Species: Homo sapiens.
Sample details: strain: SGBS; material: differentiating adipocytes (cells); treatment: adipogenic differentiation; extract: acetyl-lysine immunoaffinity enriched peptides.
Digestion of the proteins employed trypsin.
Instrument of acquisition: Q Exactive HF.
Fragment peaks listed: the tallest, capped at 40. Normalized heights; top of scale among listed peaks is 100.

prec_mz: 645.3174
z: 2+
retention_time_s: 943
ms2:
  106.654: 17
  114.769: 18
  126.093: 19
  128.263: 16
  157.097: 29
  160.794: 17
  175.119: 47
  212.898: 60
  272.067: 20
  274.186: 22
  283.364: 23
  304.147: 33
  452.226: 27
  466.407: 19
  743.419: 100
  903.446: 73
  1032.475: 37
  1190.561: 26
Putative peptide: VGTEC(+57.02)GNQK(+42.01)VR
How sure: 0.99
Modified residues: carbamidomethylation on C5 and acetylation on K9; Elemental formula: C51H88N18O19S; Mass error: +0.7 ppm; Share of listed intensity explained: 63%; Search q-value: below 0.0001; Neutral mass: 1288.620 Da
Annotated peaks: 743.419: y6 | 903.446: y7 | 175.119: y1 | 1032.475: y8 | 157.097: b2 | 452.226: y7++ | 1190.561: y10 | 274.186: y2 | 126.093: Imm-K(ac)-NH3